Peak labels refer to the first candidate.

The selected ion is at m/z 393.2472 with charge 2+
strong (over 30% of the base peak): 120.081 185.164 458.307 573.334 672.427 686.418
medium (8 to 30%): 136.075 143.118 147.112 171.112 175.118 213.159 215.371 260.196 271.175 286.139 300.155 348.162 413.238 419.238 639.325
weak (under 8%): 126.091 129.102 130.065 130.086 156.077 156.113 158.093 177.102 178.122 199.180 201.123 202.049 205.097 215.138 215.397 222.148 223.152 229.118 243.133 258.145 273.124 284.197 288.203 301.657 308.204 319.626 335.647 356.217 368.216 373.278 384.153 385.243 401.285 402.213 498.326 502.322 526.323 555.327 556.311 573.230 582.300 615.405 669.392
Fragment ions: y1 (175.118), y2 (288.203), y3 (401.285), y4 (458.307), y5 (573.334), y6 (686.418), b2 (213.159), y1-NH3 (158.093), y2-NH3 (271.175), y5-H2O (555.327), y5-NH3 (556.311), y6-NH3 (669.392), a2 (185.164), GI-CO internal (143.118), GI internal (171.112), LD-CO internal (201.123), LD internal (229.118), GIL internal (284.197), LDG internal (286.139)
Possible sequences: {"VLDGILR": "very high"}
Precursor error: -1.1 ppm
Cleavages seen: 6 of 6
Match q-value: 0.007
Source protein: Mucin-2 (Fcgbpl1, E9PVG8)
Location: 819-825
Observed mass: 784.480 Da
Order taken from the database: none

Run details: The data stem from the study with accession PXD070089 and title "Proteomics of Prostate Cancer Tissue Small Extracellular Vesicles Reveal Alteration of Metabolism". Source organism: Mus musculus. sEVs isolated by ultracentrifugation with an iodixanol cushion; urea lysis, reduction and alkylation, acetone precipitation, trypsin digestion, C18 desalting; label-free LC-MS/MS on a Q Exactive HF. The sample: material: prostate tissue small extracellular vesicles; extract: ultracentrifugation with iodixanol density cushion. enzyme=trypsin. Instrument and fragmentation method: Q Exactive HF, HCD.